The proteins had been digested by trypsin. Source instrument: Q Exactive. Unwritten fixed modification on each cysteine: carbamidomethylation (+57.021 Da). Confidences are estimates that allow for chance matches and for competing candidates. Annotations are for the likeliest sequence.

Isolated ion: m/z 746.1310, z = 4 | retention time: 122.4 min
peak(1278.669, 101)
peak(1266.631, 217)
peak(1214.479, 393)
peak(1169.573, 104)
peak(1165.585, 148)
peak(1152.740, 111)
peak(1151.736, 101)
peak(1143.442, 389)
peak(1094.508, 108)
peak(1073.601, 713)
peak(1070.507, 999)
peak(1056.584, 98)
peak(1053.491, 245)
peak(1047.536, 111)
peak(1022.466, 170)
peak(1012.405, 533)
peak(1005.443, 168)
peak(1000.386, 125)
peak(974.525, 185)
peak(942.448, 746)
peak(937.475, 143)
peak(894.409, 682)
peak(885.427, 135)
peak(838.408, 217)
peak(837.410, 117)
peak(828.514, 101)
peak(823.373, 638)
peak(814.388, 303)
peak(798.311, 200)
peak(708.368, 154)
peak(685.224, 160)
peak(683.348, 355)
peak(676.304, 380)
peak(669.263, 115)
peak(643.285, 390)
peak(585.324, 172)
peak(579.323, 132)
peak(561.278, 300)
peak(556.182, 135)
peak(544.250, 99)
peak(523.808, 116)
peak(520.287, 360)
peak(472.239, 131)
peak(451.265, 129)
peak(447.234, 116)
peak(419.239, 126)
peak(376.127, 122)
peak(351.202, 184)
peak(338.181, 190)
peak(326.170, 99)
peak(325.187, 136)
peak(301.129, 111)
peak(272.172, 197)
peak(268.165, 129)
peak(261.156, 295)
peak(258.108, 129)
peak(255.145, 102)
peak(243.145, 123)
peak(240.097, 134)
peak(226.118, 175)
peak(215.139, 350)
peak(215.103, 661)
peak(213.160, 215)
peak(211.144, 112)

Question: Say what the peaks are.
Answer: 272.172 is y2 | 419.239 is y3 | 520.287 is y4 | 683.348 is y5 | 814.388 is y6 | 885.427 is y7 | 942.448 is y8 | 1070.507 is y9 | 1169.573 is y10 | 1266.631 is y11 | 215.139 is b2 | 472.239 is b4 | 585.324 is b5 | 974.525 is b8 | 1073.601 is b9 | 255.145 is y2-NH3 | 326.170 is b3-H2O | 268.165 is PGI internal | 325.187 is PVQ internal | 376.127 is TCN internal | 643.285 is PGITCN internal

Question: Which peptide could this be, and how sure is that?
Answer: LTEQIFNKVPGITCNPVQGAMYTFPR (near certain)
Probable second peptide in the scan: VIVEKPFGHDLQSSEELSTHLSSLFTEEQIYR [z=5] - 213.160 is b2 | 338.181 is y2 | 451.265 is y3 | 579.323 is y4 | 708.368 is y5 | 837.410 is y6